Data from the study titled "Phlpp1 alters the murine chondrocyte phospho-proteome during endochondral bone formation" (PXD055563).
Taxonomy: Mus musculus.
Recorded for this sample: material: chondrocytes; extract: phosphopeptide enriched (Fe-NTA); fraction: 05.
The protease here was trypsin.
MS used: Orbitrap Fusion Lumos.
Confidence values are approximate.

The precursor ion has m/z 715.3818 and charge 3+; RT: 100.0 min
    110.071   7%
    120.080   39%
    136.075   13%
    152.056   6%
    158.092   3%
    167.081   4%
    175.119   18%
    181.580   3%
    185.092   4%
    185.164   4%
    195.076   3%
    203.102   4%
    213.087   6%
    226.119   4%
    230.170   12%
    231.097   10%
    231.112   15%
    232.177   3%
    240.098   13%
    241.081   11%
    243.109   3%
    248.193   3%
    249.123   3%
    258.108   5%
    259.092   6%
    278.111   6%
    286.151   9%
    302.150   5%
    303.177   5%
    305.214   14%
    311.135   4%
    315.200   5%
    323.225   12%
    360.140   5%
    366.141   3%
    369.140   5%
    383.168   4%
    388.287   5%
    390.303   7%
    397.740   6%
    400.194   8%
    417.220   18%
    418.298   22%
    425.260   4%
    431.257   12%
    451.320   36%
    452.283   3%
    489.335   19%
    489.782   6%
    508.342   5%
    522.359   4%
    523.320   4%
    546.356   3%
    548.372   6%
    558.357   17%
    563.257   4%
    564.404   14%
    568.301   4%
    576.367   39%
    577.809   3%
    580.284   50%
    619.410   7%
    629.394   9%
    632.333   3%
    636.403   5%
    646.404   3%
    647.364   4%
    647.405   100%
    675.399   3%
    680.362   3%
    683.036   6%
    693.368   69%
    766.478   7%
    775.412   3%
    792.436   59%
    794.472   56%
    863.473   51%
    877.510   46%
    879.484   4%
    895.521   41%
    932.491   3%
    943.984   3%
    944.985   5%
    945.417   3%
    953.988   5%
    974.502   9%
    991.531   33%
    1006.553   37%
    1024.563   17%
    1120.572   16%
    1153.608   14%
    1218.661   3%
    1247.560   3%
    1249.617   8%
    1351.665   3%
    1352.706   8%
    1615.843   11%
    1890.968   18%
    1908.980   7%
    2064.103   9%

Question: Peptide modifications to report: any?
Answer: Yes. Modification list: a TMTpro tag on the N-terminus.

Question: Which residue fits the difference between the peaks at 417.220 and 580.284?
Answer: The gap comes to 163.064. The residue that fits is tyrosine (Y), residue mass 163.063.

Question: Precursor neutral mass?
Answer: Take the m/z, subtract 1.00728, multiply what remains by 3, and you get 2143.124 Da.

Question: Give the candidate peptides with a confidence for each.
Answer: [TMTpro]-LASAFTEEQAVLYNQR
Certainty: very strong

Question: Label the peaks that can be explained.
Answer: 175.119: y1; 303.177: y2; 417.220: y3; 580.284: y4; 693.368: y5; 792.436: y6; 863.473: y7; 991.531: y8; 1120.572: y9; 1249.617: y10; 418.298: b1; 489.335: b2; 576.367: b3; 647.405: b4; 794.472: b5; 895.521: b6; 1024.563: b7; 1153.608: b8; 1352.706: b10; 158.092: y1-NH3; 286.151: y2-NH3; 400.194: y3-NH3; 563.257: y4-NH3; 775.412: y6-NH3; 974.502: y8-NH3; 558.357: b3-H2O; 629.394: b4-H2O; 877.510: b6-H2O; 1006.553: b7-H2O; 390.303: a1; 548.372: a3; 619.410: a4; 766.478: a5; 203.102: internal TE-CO; 213.087: internal TE-H2O; 231.097: internal TE; 231.112: internal FT-H2O; 240.098: internal EQ-H2O; 241.081: internal EE-H2O; 243.109: internal NQ; 249.123: internal FT; 258.108: internal EQ; 259.092: internal EE; 360.140: internal TEE; 120.080: immonium F; 136.075: immonium Y; 305.214: tag ion

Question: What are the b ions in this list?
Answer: b1, b2, b3, b4, b5, b6, b7, b8 and b10.